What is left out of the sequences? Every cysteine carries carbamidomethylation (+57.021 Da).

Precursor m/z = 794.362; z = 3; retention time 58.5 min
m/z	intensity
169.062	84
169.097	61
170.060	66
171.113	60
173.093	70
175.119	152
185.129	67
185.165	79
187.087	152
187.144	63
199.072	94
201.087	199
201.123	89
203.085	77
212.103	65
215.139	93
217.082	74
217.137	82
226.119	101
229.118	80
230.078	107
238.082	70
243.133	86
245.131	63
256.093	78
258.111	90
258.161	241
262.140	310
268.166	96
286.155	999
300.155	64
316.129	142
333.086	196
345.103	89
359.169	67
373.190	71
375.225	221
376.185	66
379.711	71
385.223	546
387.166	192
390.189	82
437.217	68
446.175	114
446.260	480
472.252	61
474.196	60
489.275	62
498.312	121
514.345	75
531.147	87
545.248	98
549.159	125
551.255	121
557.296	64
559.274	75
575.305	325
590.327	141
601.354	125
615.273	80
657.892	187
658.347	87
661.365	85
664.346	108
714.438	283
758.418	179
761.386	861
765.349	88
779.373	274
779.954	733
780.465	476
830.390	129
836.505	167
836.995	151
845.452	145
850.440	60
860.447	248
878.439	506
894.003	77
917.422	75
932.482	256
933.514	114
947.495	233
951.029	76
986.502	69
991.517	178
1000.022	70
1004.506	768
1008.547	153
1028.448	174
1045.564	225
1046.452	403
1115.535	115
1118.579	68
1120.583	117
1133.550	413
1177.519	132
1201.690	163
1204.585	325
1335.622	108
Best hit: VWVICGDSEMAEGSVWEALDK
Conf.: 0.99
Modifications: only the fixed ones
Chemical formula: C104H157N25O35S2
Theoretical neutral mass: 2380.0715 Da
Share of listed intensity explained: 53%
Cleavages seen: 17 of 20
Protein: Transketolase (TK) (tktB, Q0RP63)
Location: 109-129
Precursor neutral mass: 2380.064 Da
Residues the ladder does not order: V1-W2, G6-D7, D20-K21
Peak annotations:
internal AE-CO	173.093
internal AL	185.129
internal SE-H2O	199.072
internal AE	201.087
internal LD-CO	201.123
internal MA	203.085
internal SE	217.082
internal LD	229.118
internal AEG	258.111
a2	258.161
y2	262.140
b2	286.155
internal ALD	300.155
internal WE	316.129
internal CGD	333.086
internal VIC	373.190
y3	375.225
b3	385.223
internal WEA	387.166
internal ICGD	446.175
y4	446.260
b4	498.312
y5-H2O	557.296
internal WVIC	559.274
y5	575.305
b5	658.347
y6	761.386
b7	830.390
y7	860.447
b8	917.422
y8	947.495
y9-H2O	986.502
y9	1004.506
b9-H2O	1028.448
b9	1046.452
y10-H2O	1115.535
y10	1133.550
y11	1204.585
y12	1335.622

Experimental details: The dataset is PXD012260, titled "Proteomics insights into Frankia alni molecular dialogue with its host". Sample source (organism): Frankia alni ACN14a. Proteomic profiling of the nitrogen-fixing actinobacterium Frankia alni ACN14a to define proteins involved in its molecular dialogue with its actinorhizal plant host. The sample: strain: ACN14a. Protein cleavage by trypsin. Mass spectrometer used: Q Exactive.